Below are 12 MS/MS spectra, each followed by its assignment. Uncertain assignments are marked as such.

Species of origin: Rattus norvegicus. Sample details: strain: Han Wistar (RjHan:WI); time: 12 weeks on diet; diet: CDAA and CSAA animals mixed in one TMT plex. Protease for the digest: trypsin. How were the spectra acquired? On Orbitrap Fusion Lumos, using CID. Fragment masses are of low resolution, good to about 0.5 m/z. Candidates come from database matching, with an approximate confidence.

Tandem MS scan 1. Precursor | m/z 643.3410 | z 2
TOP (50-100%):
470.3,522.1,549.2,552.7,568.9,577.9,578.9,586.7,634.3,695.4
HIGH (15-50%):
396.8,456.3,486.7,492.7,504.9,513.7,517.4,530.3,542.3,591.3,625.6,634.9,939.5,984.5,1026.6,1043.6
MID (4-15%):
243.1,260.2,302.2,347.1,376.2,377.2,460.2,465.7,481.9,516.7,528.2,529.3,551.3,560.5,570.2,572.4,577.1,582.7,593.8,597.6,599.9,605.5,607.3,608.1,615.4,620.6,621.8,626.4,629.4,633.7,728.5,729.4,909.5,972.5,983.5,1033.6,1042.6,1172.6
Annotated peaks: 260.2 -> y2 +QL, 347.1 -> y3 +S, 591.3 -> y5 +PF, 909.5 -> y8 +FGN, 695.4 -> b4, 939.5 -> b6 +PF, 1026.6 -> b7 +S, 243.1 -> y2-17, 634.3 -> precursor-18^2+
Peptide: [TMT6plex]-FFGNPFSQL - 95%
Theoretical neutral mass: 1284.6706 Da | Residues whose order the peaks leave open: F2-N4, P5-F6, Q8-L9

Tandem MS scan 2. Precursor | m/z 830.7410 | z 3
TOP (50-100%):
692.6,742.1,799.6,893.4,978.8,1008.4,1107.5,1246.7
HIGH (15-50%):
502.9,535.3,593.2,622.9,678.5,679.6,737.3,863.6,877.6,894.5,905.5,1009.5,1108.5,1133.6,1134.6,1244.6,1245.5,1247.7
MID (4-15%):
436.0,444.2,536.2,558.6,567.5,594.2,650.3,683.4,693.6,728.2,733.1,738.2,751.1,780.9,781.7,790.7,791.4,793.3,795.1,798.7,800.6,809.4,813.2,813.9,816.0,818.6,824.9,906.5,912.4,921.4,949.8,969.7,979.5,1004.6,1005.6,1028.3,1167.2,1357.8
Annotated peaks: 535.3 -> y4, 650.3 -> y5 +D, 737.3 -> y6 +S, 893.4 -> y8 +GV, 1008.4 -> y9 +D, 1107.5 -> y10 +V, 1244.6 -> y11 +H, 622.9 -> y11^2+, 1357.8 -> y12 +L, 793.3 -> y14^2+ +VE, 949.8 -> y17^2+ +PTN, 593.2 -> b3 +[TMT6plex]-SFE, 791.4 -> b5 +PT, 905.5 -> b6 +N, 1004.6 -> b7 +V, 502.9 -> b7^2+, 1133.6 -> b8 +E, 1246.7 -> b9 +L, 692.6 -> b10^2+ +H, 742.1 -> b11^2+ +V, 799.6 -> b12^2+ +D, 877.6 -> b14^2+ +GV, 978.8 -> b16^2+ +SD, 1028.3 -> b17^2+ +V, 683.4 -> b10-18^2+, 567.5 -> y15^3+ or b8^2+, 536.2 -> y4 isotope, 594.2 -> b3 isotope, 738.2 -> y6 isotope, 894.5 -> y8 isotope, 906.5 -> b6 isotope, 1005.6 -> b7 isotope, 1009.5 -> y9 isotope, 1108.5 -> y10 isotope, 1134.6 -> b8 isotope, 1245.5 -> y11 isotope, 1247.7 -> b9 isotope
Peptide: [TMT6plex]-SFEPTNVELHVDGVSDVC[Carbamidomethyl]TR - 99%
Theoretical neutral mass: 2489.2059 Da | Residues whose order the peaks leave open: S1-E3, P4-T5, G13-V14, C18-R20

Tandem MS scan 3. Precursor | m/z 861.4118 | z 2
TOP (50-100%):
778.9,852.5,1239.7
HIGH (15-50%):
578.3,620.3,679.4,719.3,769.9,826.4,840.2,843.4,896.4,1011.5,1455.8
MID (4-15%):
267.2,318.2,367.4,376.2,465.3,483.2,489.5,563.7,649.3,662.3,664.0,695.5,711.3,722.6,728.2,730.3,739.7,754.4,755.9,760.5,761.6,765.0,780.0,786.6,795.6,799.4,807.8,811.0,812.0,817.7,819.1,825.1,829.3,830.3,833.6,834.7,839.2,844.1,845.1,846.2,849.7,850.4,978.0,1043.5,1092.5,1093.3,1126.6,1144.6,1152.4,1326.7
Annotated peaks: 267.2 -> y2 +TF, 483.2 -> y4 +SE, 711.3 -> y6 +DI, 896.4 -> y8 +GQ, 1043.5 -> y9 +F, 1144.6 -> y10 +T, 578.3 -> b4, 679.4 -> b5 +T, 826.4 -> b6 +F, 1011.5 -> b8 +GQ, 1126.6 -> b9 +D, 1239.7 -> b10 +I, 1326.7 -> b11 +S, 1455.8 -> b12 +E, 465.3 -> y4-18, 662.3 -> b5-17, 852.5 -> precursor-18^2+
Peptide: [TMT6plex]-GAGYTFGQDISETF - 99%
Theoretical neutral mass: 1720.8147 Da | Residues whose order the peaks leave open: G1-Y4, G7-Q8, T13-F14

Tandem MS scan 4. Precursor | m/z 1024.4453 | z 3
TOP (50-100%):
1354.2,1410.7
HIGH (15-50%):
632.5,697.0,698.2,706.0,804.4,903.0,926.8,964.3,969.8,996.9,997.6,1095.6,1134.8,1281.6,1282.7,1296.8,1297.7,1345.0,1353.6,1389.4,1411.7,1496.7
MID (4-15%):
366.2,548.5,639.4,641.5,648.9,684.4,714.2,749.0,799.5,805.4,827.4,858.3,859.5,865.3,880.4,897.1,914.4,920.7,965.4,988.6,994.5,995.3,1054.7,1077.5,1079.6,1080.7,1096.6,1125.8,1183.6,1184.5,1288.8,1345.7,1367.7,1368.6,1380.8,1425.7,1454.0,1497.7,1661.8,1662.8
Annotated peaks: 366.2 -> y3 +AEF, 804.4 -> y7, 1079.6 -> y9 +DC[Carbamidomethyl], 1661.8 -> y14, 880.4 -> b6, 994.5 -> b7 +N, 1095.6 -> b8 +T, 1281.6 -> b9 +W, 641.5 -> b9^2+, 1410.7 -> b10 +E, 706.0 -> b10^2+, 996.9 -> b15^2+, 1054.7 -> b16^2+ +D, 1134.8 -> b17^2+ +C[Carbamidomethyl], 1296.8 -> b20^2+ +PDL, 1353.6 -> b21^2+ +I, 1389.4 -> b22^2+ +A, 1454.0 -> b23^2+ +E, 1077.5 -> b8-18, 1125.8 -> b17-18^2+, 805.4 -> y7 isotope, 995.3 -> b7 isotope, 1080.7 -> y9 isotope, 1096.6 -> b8 isotope, 1282.7 -> b9 isotope, 1411.7 -> b10 isotope, 1662.8 -> y14 isotope
Peptide: [TMT6plex]-GFSDEDNTWEPEENLDC[Carbamidomethyl]PDLIAEF - 90%
Theoretical neutral mass: 3070.3229 Da | Residues whose order the peaks leave open: G1-D6, P11-L15, P18-L20

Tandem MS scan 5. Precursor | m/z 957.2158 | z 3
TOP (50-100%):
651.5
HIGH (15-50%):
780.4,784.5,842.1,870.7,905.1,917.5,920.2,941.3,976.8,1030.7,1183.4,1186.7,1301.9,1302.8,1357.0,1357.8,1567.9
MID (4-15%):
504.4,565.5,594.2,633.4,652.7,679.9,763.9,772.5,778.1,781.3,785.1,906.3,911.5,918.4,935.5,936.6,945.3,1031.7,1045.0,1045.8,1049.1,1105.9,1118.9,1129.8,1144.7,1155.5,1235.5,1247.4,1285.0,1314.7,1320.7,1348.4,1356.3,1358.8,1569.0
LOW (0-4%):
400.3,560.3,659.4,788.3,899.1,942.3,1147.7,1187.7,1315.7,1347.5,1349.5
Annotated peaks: 504.4 -> y2 +QK[TMT6plex], 633.4 -> y3 +E, 780.4 -> y4 +F, 917.5 -> y5 +H, 1030.7 -> y6 +I, 1186.7 -> y8 +GV, 1314.7 -> y9 +Q, 1567.9 -> y12 +GPV, 784.5 -> y12^2+, 1049.1 -> y15^2+ +K[TMT6plex]GD, 1105.9 -> y16^2+ +L, 1155.5 -> y17^2+ +V, 1235.5 -> y18^2+ +C[Carbamidomethyl], 1285.0 -> y19^2+ +V, 400.3 -> b2 +[TMT6plex]-AV, 560.3 -> b3 +C[Carbamidomethyl], 659.4 -> b4 +V, 772.5 -> b5 +L, 1301.9 -> b8 +K[TMT6plex]GD, 651.5 -> b8^2+, 679.9 -> b9^2+ +G, 778.1 -> b11^2+ +PV, 920.2 -> b14^2+ +QGV, 976.8 -> b15^2+ +I, 1045.0 -> b16^2+ +H, 1118.9 -> b17^2+ +F, 1183.4 -> b18^2+ +E, 1247.4 -> b19^2+ +Q, 565.5 -> b6^2+ or y7^2+, 842.1 -> y13^2+ or b12^2+, 870.7 -> y14^2+ or b13^2+, 1129.8 -> b6 or y7, 781.3 -> y4 isotope, 918.4 -> y5 isotope, 1031.7 -> y6 isotope, 1187.7 -> y8 isotope, 1302.8 -> b8 isotope, 1315.7 -> y9 isotope, 1569.0 -> y12 isotope
Peptide: [TMT6plex]-AVC[Carbamidomethyl]VLK[TMT6plex]GDGPVQGVIHFEQK[TMT6plex] isolated at M+1 - 99%
Theoretical neutral mass: 2867.6300 Da | Residues whose order the peaks leave open: K6-D8, P10-V11, G13-V14

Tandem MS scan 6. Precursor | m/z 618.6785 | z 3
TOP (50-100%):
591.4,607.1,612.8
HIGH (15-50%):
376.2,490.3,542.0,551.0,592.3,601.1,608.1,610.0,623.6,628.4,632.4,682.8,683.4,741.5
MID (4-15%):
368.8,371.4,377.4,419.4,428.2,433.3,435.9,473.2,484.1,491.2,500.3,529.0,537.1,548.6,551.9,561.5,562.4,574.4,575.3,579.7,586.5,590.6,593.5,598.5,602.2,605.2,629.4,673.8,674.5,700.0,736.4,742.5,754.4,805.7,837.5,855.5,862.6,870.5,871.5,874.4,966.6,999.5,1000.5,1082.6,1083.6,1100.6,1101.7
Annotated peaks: 376.2 -> y1 +K[TMT6plex], 490.3 -> y2 +N, 591.4 -> y3 +T, 754.4 -> y4 +Y, 855.5 -> y5 +T, 428.2 -> y5^2+, 628.4 -> b3 +[TMT6plex]-GLK[Succinyl], 741.5 -> b4 +L, 371.4 -> b4^2+, 870.5 -> b5 +E, 435.9 -> b5^2+, 999.5 -> b6 +E, 500.3 -> b6^2+, 1100.6 -> b7 +T, 551.0 -> b7^2+, 632.4 -> b8^2+ +Y, 682.8 -> b9^2+ +T, 473.2 -> y2-17, 574.4 -> y3-17, 736.4 -> y4-18, 837.5 -> y5-18, 419.4 -> y5-18^2+, 1082.6 -> b7-18, 542.0 -> b7-18^2+, 623.6 -> b8-18^2+, 673.8 -> b9-18^2+, 612.8 -> precursor-18^3+, 491.2 -> y2 isotope, 575.3 -> y3-17 isotope, 592.3 -> y3 isotope, 629.4 -> b3 isotope, 742.5 -> b4 isotope, 871.5 -> b5 isotope, 1000.5 -> b6 isotope, 1083.6 -> b7-18 isotope, 1101.7 -> b7 isotope
Peptide: [TMT6plex]-GLK[Succinyl]LEETYTNK[TMT6plex] - 90%
Theoretical neutral mass: 1853.0188 Da | Residues whose order the peaks leave open: G1-K3

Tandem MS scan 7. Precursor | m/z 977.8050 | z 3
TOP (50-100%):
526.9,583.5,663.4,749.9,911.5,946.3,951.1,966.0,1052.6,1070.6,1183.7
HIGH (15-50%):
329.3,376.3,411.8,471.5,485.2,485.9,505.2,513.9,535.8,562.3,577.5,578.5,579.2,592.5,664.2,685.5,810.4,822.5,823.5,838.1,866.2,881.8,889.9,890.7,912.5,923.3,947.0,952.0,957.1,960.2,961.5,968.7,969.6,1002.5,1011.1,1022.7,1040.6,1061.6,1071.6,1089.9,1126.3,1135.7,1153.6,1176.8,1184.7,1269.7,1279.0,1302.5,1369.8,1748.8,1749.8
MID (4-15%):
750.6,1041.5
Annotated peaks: 376.3 -> y1 +K[TMT6plex], 505.2 -> y2 +E, 562.3 -> y3 +G, 663.4 -> y4 +T, 810.4 -> y5 +M[Oxidation], 911.5 -> y6 +T, 1040.6 -> y7 +E, 1153.6 -> y8 +L, 577.5 -> y8^2+, 1748.8 -> y13, 1302.5 -> y20^2+, 329.3 -> b1 +[TMT6plex]-V, 579.2 -> b3 +IH, 822.5 -> b5 +NE, 411.8 -> b5^2+, 969.6 -> b6 +F, 1070.6 -> b7 +T, 535.8 -> b7^2+, 1183.7 -> b8 +L, 592.5 -> b8^2+, 1369.8 -> b10 +GE, 685.5 -> b10^2+, 749.9 -> b11^2+ +E, 889.9 -> b13^2+ +C[Trioxidation]E, 946.3 -> b14^2+ +L, 1011.1 -> b15^2+ +E, 1061.6 -> b16^2+ +T, 1279.0 -> b20^2+, 1269.7 -> b20-18^2+, 1002.5 -> b15-17^2+ or b15-18^2+, 1052.6 -> b7-18 or b16-18^2+, 1176.8 -> b18-18^2+ or y18^2+, 664.2 -> y4 isotope, 823.5 -> b5 isotope, 912.5 -> y6 isotope, 1041.5 -> y7 isotope, 1071.6 -> b7 isotope, 1184.7 -> b8 isotope, 1749.8 -> y13 isotope
Peptide: [TMT6plex]-VIHNEFTLGEEC[Trioxidation]ELETM[Oxidation]TGEK[TMT6plex] - 85% or other - 15%
Theoretical neutral mass: 2930.3931 Da | Residues whose order the peaks leave open: I2-H3, N4-E5, G9-E10, C12-E13

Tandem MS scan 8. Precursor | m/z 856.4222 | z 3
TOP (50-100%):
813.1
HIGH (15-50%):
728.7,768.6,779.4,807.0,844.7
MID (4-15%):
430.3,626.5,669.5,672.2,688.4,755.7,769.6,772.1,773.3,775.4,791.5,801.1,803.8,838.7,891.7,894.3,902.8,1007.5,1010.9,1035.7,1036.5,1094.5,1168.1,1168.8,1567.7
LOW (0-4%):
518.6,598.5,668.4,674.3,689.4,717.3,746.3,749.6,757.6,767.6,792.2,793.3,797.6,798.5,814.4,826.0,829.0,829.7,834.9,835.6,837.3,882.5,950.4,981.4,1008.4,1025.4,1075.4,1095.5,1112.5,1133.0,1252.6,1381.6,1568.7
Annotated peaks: 1025.4 -> y10, 1112.5 -> y11 +S, 430.3 -> b2 +[TMT6plex]-TV, 598.5 -> b4 +PA, 669.5 -> b5 +A, 768.6 -> b6 +V, 1035.7 -> b9 +PGI, 728.7 -> b12^2+ +C[Carbamidomethyl]FL, 772.1 -> b13^2+ +S, 829.0 -> b15^2+ +GG, 1168.1 -> b21^2+, 950.4 -> y9-18, 891.7 -> y17-18^2+, 769.6 -> b6 isotope, 1036.5 -> b9 isotope
Peptide: [TMT6plex]-TVPAAVPGIC[Carbamidomethyl]FLSGGM[Oxidation]SEEDATL - 90%
Theoretical neutral mass: 2566.2498 Da | Residues whose order the peaks leave open: T1-V2, P3-A4, P7-I9, C10-L12, M16-A21, T22-L23

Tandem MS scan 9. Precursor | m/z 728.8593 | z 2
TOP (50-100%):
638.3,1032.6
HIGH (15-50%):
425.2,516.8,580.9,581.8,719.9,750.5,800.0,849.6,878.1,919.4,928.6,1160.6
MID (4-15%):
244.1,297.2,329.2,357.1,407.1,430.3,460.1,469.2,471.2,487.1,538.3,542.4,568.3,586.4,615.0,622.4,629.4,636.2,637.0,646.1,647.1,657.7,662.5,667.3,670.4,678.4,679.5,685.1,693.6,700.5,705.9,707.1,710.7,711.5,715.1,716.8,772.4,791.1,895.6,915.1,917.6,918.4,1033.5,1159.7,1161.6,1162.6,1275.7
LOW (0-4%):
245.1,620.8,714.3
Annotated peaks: 297.2 -> y2 +DY, 425.2 -> y3 +Q, 538.3 -> y4 +L, 471.2 -> b2 +[TMT6plex]-LQ, 542.4 -> b3 +A, 772.4 -> b5 +DD, 919.4 -> b6 +F, 1032.6 -> b7 +L, 1160.6 -> b8 +Q, 1275.7 -> b9 +D, 407.1 -> y3-18, 667.3 -> y5-18, 629.4 -> a4, 719.9 -> precursor-18^2+, 1033.5 -> b7 isotope, 1161.6 -> b8 isotope
Peptide: [TMT6plex]-LQADDFLQDY - 99%
Theoretical neutral mass: 1455.7085 Da | Residues whose order the peaks leave open: L1-Q2

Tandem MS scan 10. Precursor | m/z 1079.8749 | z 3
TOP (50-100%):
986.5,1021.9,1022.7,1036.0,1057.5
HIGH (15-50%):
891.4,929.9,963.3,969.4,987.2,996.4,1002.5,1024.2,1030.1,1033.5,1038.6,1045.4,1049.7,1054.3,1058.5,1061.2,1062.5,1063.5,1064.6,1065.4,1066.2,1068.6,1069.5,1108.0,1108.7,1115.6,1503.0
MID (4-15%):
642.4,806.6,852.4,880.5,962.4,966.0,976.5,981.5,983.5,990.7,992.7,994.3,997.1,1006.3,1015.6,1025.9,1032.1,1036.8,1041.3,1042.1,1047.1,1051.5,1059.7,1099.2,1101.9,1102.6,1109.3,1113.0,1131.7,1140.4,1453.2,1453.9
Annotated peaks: 1024.2 -> y9, 642.4 -> b4, 983.5 -> b7 +PFP, 929.9 -> b15^2+, 986.5 -> b16^2+ +I, 1021.9 -> b17^2+ +A, 1057.5 -> b18^2+ +A, 1108.0 -> b19^2+ +T, 891.4 -> y8-18, 1006.3 -> y9-18
Peptide: [TMT6plex]-AQNVPFPVSTLVEFVIAATDC[Carbamidomethyl]TGQEVTD - 60% or other - 40%

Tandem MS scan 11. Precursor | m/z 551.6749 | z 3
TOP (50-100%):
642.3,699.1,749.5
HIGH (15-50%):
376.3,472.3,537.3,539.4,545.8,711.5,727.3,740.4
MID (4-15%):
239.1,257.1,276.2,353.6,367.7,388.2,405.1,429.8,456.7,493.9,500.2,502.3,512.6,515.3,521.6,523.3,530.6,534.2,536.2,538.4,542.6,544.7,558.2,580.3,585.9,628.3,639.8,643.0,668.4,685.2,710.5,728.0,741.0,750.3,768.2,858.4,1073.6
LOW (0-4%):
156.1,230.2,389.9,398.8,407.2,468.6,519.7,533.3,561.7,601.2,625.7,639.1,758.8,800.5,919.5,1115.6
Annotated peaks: 156.1 -> y1 +H, 257.1 -> y2 +T, 580.3 -> y5 +PLI, 919.5 -> y8 +PLE, 1073.6 -> b5, 537.3 -> b5^2+, 585.9 -> b6^2+ +P, 642.3 -> b7^2+ +L, 699.1 -> b8^2+ +I, 749.5 -> b9^2+ +T, 239.1 -> y2-18, 740.4 -> b9-18^2+, 545.8 -> precursor-18^3+
Peptide: [TMT6plex]-K[TMT6plex]FPLEPLITH - 99%
Theoretical neutral mass: 1652.0067 Da | Residues whose order the peaks leave open: K1-F2, P3-E5

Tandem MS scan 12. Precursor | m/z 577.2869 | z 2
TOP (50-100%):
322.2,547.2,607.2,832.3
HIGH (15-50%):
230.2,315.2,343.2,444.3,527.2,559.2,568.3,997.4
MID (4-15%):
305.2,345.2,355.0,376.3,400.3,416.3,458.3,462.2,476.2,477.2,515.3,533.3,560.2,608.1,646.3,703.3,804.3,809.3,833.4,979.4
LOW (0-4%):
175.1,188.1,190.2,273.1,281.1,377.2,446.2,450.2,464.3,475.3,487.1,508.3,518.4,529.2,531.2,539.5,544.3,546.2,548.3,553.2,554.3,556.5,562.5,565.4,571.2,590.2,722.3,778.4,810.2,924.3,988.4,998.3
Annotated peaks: 175.1 -> y1 +R, 322.2 -> y2 +F, 508.3 -> y4 +GE, 607.2 -> y5 +V, 809.3 -> y7 +SD, 345.2 -> b1 +[TMT6plex]-D, 547.2 -> b3 +SD, 646.3 -> b4 +V, 703.3 -> b5 +G, 832.3 -> b6 +E, 979.4 -> b7 +F, 305.2 -> y2-17, 529.2 -> b3-18, 804.3 -> a6, 568.3 -> precursor-18^2+, 548.3 -> b3 isotope, 608.1 -> y5 isotope, 810.2 -> y7 isotope, 833.4 -> b6 isotope
Peptide: [TMT6plex]-DSDVGEFR - 99%
Theoretical neutral mass: 1152.5614 Da | Residues whose order the peaks leave open: S2-D3